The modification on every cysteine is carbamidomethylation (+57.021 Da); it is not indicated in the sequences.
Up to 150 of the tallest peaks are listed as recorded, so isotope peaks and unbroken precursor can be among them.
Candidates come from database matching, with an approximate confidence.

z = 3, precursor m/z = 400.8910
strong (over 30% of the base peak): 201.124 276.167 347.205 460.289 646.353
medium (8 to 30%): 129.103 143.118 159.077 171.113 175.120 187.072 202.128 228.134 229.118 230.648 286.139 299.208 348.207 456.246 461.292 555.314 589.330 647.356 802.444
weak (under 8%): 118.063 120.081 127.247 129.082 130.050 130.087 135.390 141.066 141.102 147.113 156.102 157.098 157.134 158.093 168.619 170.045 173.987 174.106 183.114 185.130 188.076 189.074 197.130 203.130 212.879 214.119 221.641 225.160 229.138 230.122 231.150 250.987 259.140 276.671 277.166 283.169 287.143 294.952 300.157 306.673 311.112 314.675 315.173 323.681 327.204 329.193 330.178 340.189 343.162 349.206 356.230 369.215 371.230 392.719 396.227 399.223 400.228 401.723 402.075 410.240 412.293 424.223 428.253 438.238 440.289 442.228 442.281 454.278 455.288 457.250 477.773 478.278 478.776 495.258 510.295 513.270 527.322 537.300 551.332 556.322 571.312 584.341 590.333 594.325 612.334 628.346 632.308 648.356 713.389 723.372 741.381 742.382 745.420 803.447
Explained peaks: int GV-CO = 129.103 | int LG-CO = 143.118 | int GV = 157.098 | int LA-CO = 157.134 | y1-NH3+ = 158.093 | int GE-CO = 159.077 | int LG = 171.113 | y3++ = 174.106 | y1+ = 175.120 | int LA = 185.130 | int GE = 187.072 | int GE isotope = 188.076 | a2+ = 201.124 | a2+ isotope = 202.128 | a2+ 2nd isotope = 203.130 | int GVG = 214.119 | y4-H2O++ = 221.641 | int GLG = 228.134 | b2+ = 229.118 | int GLG isotope = 229.138 | b2+ isotope = 230.122 | y4++ = 230.648 | y4++ isotope = 231.150 | y2-NH3+ = 259.140 | y2+ = 276.167 | b3+ = 286.139 | b3+ isotope = 287.143 | int GEL = 300.157 | y6-H2O++ = 314.675 | y6-H2O++ isotope = 315.173 | y6++ = 323.681 | int GLGV = 327.204 | y3-H2O+ = 329.193 | y3-NH3+ = 330.178 | int GVGE = 343.162 | y3+ = 347.205 | y3+ isotope = 348.207 | a4+ = 371.230 | y8-H2O++ = 392.719 | b4+ = 399.223 | a5+ = 428.253 | b5-H2O+ = 438.238 | y4-H2O+ = 442.281 | b5+ = 456.246 | b5+ isotope = 457.250 | y4+ = 460.289 | y4+ isotope = 461.292 | y10-H2O++ = 477.773 | y10-H2O++ isotope = 478.278 | y10-H2O++ 2nd isotope = 478.776 | a6+ = 527.322 | b6-H2O+ = 537.300 | b6+ = 555.314 | b6+ isotope = 556.322 | a7+ = 584.341 | y5+ = 589.330 | y5+ isotope = 590.333 | b7-H2O+ = 594.325 | b7+ = 612.334 | y6-H2O+ = 628.346 | y6+ = 646.353 | y6+ isotope = 647.356 | y6+ 2nd isotope = 648.356 | a8+ = 713.389 | b8-H2O+ = 723.372 | b8+ = 741.381 | b8+ isotope = 742.382 | y7+ = 745.420 | y8+ = 802.444 | y8+ isotope = 803.447
Call: DLGLGVGELATR
Chance of being right: 0.99
Molecular formula: C51H89N15O18
Calculated monoisotopic mass: 1199.6510 Da
Precursor mass error: +0.1 ppm
Protein match: Protocadherin beta-5 (PCDHB5, Q9Y5E4)
Protein positions: 51-62

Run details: The specimen is from Homo sapiens. enzyme=trypsin. Peptide fragmentation: HCD.